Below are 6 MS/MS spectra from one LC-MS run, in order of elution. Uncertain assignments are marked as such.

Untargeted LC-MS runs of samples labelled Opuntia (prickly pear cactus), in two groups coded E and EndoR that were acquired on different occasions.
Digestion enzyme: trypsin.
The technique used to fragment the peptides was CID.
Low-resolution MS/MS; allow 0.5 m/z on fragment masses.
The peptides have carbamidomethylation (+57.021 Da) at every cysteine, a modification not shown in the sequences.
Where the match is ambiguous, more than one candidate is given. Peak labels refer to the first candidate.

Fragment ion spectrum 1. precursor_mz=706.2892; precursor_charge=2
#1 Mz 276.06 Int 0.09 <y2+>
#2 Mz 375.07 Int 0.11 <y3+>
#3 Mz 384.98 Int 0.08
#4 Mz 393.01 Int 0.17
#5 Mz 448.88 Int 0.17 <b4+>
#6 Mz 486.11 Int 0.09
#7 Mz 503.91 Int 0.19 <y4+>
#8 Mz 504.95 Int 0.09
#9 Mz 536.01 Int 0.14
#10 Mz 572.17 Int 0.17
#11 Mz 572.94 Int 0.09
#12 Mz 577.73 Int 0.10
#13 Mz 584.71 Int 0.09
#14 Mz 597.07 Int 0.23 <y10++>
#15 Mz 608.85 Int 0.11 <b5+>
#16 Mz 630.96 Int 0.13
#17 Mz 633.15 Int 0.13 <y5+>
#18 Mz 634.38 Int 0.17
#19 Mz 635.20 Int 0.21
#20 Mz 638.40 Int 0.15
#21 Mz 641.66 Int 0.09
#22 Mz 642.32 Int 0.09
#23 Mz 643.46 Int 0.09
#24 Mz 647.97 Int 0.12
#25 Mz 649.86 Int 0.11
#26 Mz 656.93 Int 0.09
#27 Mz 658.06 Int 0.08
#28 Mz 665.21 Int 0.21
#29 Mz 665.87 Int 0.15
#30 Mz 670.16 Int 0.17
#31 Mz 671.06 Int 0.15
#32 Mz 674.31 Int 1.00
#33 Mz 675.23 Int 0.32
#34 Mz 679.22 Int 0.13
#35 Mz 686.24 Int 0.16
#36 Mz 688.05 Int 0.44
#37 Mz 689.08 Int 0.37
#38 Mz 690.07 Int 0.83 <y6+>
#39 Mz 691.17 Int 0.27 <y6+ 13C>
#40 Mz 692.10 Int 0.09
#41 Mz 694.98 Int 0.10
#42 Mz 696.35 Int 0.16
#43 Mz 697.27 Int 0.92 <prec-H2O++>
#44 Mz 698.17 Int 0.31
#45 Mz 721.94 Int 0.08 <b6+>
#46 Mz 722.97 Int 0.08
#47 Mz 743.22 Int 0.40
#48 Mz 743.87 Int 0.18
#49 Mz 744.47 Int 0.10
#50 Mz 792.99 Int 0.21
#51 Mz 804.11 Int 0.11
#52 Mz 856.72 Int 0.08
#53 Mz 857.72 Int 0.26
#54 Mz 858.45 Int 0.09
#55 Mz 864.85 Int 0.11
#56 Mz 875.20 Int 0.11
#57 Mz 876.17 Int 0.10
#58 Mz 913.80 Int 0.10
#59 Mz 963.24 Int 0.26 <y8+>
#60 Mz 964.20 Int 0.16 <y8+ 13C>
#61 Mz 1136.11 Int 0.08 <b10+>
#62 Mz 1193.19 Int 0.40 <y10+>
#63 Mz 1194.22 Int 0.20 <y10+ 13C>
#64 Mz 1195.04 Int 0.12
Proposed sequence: M[Oxidation]AN[Deamidated]DCIGEEVEK
Probability: 0.95
Formula: C55H90N14O25S2; Bonds covered: 8 of 11; Neutral mass: 1410.564 Da

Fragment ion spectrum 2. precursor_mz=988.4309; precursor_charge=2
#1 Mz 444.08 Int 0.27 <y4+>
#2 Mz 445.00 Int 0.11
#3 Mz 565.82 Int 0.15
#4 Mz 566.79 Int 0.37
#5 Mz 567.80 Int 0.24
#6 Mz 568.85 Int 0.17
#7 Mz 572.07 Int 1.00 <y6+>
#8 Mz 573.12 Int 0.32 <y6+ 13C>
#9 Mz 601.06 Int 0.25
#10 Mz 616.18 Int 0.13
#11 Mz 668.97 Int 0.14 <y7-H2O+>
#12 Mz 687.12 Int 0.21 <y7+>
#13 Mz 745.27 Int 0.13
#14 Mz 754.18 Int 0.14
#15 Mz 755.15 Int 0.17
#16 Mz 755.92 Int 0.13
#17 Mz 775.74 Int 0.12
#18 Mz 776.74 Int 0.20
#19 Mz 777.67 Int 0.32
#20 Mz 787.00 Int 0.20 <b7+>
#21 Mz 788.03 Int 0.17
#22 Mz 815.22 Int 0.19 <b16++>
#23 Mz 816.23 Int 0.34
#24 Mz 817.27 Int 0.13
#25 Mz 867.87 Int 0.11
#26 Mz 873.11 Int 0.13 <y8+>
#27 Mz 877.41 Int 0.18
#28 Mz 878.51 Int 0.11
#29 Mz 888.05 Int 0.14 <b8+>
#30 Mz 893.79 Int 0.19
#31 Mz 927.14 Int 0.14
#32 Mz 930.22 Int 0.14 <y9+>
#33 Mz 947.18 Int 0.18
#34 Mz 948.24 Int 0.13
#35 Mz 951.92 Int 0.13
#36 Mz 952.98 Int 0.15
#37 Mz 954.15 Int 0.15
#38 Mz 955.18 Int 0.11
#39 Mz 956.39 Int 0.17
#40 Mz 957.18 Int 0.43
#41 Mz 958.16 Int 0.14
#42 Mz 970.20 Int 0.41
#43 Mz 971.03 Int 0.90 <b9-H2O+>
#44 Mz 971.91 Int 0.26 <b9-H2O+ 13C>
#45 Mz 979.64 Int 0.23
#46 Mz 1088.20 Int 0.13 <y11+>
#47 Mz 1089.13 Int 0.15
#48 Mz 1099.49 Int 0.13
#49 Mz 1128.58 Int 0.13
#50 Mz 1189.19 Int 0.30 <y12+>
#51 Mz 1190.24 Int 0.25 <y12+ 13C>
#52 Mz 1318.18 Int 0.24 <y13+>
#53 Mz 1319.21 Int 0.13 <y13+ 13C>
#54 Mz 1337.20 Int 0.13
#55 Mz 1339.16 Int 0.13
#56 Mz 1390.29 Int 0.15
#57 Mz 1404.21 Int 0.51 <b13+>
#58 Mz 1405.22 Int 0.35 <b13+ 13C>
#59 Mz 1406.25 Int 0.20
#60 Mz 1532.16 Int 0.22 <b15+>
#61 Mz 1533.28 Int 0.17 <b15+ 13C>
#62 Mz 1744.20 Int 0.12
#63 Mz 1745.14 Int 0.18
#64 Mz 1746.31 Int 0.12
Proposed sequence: FGQTSHETTGGWDGAPDGR
Probability: 0.99
Formula: C83H118N26O31; Bonds covered: 9 of 18; Neutral mass: 1974.847 Da; Termini: one end was not made by the enzyme

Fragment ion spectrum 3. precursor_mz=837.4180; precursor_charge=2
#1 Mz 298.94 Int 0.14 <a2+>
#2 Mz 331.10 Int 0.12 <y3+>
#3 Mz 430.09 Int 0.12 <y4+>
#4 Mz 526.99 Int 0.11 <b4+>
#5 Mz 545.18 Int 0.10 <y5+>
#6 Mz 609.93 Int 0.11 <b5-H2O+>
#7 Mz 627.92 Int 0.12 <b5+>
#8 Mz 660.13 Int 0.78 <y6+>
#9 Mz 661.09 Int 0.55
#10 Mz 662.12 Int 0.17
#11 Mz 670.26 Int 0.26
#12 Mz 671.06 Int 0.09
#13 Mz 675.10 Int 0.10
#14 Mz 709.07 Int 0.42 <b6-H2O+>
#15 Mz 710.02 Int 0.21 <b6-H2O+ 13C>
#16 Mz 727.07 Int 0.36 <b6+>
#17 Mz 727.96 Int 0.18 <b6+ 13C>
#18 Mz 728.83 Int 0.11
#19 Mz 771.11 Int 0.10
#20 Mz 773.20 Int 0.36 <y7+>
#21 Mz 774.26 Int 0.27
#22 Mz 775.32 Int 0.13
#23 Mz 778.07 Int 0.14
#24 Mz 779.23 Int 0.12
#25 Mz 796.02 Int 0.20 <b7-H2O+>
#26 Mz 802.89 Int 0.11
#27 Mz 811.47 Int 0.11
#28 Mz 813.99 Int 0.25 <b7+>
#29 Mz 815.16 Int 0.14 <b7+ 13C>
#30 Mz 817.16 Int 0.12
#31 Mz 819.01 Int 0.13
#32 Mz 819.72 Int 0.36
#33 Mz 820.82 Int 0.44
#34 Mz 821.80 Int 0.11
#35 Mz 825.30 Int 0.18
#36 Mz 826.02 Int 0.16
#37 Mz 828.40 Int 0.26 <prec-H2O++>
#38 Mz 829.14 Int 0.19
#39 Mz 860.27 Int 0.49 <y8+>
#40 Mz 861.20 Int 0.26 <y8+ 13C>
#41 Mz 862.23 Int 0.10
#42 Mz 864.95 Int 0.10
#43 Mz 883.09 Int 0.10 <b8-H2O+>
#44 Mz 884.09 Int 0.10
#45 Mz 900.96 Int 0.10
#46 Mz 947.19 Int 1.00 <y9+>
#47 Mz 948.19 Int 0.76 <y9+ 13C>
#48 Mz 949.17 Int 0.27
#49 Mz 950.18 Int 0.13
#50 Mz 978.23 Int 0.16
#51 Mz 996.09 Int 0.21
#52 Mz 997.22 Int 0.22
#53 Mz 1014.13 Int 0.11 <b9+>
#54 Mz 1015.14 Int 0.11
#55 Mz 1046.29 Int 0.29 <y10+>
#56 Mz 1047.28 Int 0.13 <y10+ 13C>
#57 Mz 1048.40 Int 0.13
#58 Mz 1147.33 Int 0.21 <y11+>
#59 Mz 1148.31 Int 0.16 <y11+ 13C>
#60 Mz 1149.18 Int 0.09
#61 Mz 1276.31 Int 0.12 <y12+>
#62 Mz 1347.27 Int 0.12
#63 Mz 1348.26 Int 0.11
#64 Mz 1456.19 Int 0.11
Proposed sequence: YYAETVSSLN[Deamidated]DVLAK
Probability: 0.98
Formula: C75H116N16O27; Bonds covered: 10 of 14; Neutral mass: 1672.821 Da

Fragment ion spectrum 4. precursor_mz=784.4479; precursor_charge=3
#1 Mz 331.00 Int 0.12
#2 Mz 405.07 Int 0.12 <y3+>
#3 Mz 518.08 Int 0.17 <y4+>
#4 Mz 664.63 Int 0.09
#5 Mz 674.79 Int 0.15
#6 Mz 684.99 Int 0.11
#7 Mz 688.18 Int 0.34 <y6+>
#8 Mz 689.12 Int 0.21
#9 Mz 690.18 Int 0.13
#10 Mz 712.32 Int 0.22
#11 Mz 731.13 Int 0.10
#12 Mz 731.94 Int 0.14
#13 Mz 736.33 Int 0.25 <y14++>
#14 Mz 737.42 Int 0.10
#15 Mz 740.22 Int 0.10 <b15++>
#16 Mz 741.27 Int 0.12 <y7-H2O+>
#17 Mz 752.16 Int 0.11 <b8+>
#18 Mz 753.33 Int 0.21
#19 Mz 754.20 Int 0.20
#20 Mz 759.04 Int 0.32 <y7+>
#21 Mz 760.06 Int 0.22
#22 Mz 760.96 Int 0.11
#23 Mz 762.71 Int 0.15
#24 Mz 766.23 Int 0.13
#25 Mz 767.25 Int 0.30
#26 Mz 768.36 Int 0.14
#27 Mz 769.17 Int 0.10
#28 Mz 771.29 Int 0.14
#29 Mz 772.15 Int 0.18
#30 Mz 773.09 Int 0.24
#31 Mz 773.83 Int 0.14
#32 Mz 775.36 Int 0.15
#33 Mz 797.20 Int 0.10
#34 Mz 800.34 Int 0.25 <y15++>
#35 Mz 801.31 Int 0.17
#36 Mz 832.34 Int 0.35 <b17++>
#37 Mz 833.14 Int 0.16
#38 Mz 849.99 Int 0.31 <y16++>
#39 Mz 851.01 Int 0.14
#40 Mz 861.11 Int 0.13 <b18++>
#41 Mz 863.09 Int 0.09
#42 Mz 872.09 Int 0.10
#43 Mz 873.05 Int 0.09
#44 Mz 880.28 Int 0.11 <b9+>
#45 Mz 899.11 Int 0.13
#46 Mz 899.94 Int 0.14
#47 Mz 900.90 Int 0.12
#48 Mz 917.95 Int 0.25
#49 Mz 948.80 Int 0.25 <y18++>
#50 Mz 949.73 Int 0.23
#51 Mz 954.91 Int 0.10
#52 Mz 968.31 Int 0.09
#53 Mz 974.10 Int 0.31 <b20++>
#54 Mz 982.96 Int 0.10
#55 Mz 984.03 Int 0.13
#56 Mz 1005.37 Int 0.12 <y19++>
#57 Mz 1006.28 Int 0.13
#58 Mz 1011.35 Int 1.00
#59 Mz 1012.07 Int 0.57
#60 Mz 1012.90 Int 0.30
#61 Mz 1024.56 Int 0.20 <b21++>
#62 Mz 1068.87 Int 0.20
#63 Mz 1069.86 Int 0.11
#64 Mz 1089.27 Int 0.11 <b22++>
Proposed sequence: NVGALVVVKPGEQTSIAGIITER
Probability: 0.99
Formula: C103H179N29O33; Bonds covered: 13 of 22; Neutral mass: 2350.322 Da; Termini: one end was not made by the enzyme

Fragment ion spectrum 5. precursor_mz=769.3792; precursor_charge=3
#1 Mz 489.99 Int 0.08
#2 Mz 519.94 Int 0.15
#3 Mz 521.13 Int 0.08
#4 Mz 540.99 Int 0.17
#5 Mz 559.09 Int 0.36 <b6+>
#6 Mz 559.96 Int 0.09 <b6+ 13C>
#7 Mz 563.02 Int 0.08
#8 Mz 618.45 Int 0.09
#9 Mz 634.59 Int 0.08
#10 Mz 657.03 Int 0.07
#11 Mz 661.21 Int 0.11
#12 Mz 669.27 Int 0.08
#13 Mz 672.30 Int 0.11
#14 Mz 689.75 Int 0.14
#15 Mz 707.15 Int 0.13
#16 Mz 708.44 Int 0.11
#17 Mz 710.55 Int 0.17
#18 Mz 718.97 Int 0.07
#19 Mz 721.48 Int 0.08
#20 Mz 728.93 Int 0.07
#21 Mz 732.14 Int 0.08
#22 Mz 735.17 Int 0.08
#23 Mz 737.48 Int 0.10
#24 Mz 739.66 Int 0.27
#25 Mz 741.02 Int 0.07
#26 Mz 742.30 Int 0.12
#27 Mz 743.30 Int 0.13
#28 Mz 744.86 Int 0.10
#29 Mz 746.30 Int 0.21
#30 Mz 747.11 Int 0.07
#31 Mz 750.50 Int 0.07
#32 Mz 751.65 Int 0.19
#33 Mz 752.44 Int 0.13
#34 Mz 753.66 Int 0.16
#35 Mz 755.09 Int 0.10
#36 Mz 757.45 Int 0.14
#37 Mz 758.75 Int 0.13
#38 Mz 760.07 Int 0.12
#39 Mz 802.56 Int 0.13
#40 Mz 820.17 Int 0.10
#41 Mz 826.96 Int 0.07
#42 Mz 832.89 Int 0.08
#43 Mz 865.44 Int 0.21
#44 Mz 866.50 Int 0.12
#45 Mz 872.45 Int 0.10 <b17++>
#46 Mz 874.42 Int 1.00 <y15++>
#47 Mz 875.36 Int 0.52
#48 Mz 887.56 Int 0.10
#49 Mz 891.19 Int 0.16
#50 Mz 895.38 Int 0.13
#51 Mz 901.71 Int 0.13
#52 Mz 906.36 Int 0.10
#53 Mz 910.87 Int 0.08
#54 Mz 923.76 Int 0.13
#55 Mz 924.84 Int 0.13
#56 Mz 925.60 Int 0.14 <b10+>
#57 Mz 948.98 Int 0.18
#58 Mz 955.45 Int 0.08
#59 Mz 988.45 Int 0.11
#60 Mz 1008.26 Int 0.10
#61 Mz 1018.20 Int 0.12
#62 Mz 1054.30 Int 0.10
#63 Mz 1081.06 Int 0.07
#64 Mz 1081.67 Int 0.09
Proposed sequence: STAAEVPATPEVDNTFIETWK
Probability: 0.85
Formula: C103H156N24O36; Bonds covered: 3 of 20; Neutral mass: 2305.116 Da; Termini: one end was not made by the enzyme

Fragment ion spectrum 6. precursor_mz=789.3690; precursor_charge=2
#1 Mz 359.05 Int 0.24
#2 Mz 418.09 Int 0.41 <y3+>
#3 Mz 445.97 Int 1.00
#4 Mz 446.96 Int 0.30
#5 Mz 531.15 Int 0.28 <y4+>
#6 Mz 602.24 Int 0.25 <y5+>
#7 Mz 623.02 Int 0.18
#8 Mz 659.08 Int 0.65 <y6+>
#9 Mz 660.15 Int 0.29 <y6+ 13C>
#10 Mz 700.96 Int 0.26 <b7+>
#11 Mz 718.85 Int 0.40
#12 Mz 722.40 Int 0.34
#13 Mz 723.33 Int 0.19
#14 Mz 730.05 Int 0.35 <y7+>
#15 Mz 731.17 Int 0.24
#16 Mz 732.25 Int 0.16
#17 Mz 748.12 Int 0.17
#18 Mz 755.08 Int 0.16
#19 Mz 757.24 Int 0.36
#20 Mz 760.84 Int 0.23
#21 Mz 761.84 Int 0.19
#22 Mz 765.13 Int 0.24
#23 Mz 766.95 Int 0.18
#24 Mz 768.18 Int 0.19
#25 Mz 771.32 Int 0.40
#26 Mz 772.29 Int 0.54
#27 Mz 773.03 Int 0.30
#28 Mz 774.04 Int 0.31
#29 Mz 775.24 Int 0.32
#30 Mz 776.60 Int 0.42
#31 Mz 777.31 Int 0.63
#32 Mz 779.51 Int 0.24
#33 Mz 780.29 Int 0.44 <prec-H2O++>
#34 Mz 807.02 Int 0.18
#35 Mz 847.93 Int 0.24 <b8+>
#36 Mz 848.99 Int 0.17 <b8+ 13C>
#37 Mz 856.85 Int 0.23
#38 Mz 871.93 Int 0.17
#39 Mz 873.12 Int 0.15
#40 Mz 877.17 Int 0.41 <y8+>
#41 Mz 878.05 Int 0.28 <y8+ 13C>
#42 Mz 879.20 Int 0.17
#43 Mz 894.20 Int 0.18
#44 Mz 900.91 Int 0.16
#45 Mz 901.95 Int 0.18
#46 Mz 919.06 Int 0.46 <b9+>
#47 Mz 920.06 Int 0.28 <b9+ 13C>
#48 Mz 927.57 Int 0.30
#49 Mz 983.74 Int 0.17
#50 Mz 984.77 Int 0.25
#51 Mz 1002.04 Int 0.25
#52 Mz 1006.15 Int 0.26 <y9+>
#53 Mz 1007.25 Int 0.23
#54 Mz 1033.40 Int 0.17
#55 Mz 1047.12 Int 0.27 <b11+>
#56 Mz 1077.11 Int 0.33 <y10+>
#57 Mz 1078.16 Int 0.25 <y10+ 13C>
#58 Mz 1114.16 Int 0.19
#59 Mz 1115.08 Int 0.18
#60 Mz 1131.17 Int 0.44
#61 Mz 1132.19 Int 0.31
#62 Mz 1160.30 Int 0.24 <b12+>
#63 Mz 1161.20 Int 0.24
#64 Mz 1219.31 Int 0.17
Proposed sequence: N[Deamidated]GEQAAEFAGALGWR
Probability: 0.70
Alternative assignments: NGEQ[Deamidated]AAEFAGALGWR (0.25)
Neutral mass: 1576.723 Da